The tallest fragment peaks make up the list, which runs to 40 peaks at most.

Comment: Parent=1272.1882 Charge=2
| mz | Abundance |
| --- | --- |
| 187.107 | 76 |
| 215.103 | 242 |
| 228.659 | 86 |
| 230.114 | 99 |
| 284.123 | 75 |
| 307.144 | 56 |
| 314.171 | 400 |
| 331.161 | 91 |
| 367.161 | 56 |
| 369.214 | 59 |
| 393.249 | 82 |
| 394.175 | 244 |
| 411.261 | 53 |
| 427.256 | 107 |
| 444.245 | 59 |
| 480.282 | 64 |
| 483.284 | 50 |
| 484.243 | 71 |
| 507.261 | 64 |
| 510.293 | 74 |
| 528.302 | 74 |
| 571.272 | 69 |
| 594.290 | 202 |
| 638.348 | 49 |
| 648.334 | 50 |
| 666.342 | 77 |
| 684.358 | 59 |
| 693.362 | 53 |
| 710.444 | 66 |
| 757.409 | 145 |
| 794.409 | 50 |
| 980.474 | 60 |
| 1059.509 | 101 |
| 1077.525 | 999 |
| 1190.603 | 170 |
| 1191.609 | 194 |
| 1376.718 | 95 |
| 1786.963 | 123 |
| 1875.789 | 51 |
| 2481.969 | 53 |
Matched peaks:
y2	307.14
y3	394.18
y4	507.26
y5	594.29
y6	693.36
y7	794.41
y9	980.47
y10	1077.53
y11	1190.60
y13	1376.72
y17	1786.96
b2	215.10
b3	314.17
b4	427.26
b5	528.30
b7	757.41
y10-H2O	1059.51
b5-H2O	510.29
b6-H2O	638.35
a2	187.11
internal TQ	230.11
internal PGE	284.12
internal TQT	331.16
internal PLSL	411.26
internal LTQT	444.25
internal PGETV	484.24
internal PGETVS	571.27
y11 M+1	1191.61
Rank 1: DVVLTQTPLSLSVIPGETVSISC(+57.02)K
Confidence: very strong
Lower-ranked matches: -
Modified residues: carbamidomethylation on C23 | Chemical formula: C111H191N27O38S | Precursor mass error: +2.1 ppm | Backbone bonds with an ion: 15 of 23 | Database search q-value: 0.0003 | Measured neutral mass: 2542.362 Da

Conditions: Digestion enzyme: trypsin. Analysis was carried out on Q Exactive.